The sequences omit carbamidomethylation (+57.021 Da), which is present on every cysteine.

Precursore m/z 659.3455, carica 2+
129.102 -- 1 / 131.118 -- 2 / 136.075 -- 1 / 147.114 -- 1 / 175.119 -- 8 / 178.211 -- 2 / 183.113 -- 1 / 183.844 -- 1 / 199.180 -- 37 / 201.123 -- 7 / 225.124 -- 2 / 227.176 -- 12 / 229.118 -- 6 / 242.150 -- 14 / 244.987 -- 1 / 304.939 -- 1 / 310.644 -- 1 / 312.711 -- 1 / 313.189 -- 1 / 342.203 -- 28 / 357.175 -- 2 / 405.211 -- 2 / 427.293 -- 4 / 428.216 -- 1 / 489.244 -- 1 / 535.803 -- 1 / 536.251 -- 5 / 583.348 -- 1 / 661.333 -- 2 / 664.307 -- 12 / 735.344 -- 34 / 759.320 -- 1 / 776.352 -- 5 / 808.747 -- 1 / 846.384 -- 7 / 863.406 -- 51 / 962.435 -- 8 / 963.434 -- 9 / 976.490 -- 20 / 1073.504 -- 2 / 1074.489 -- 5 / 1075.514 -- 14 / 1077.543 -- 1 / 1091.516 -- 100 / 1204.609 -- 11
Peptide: IIDIQAQMTER [very strong]
Formula: C55H96N16O19S | Monoisotopic mass: 1316.6758 Da | Precursor mass error: +0.5 ppm | Bonds covered: 9 of 10 | Species: Trichoplusia ni | Precursor neutral mass: 1316.676 Da
Annotation:
* 175.119 = y1
* 405.211 = y3
* 536.251 = y4
* 664.307 = y5
* 735.344 = y6
* 863.406 = y7
* 976.490 = y8
* 1091.516 = y9
* 1204.609 = y10
* 227.176 = b2
* 342.203 = b3
* 583.348 = b5
* 846.384 = y7-NH3
* 1073.504 = y9-H2O
* 1074.489 = y9-NH3
* 199.180 = a2
* 201.123 = internal ID-CO
* 229.118 = internal ID
* 242.150 = internal IQ
* 313.189 = internal IQA
* 357.175 = internal DIQ
* 428.216 = internal DIQA

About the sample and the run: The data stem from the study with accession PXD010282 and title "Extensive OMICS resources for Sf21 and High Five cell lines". The study's record names Spodoptera frugiperda and Trichoplusia ni. Sample conditions: strain: High Five; material: cells; extract: tryptic peptides, high pH reversed-phase prefractionated; method: MaxQuant Andromeda peak list, HCD FTMS. Proteolysis was carried out with trypsin. Charge deconvolution was applied to those fragments whose charge was readable.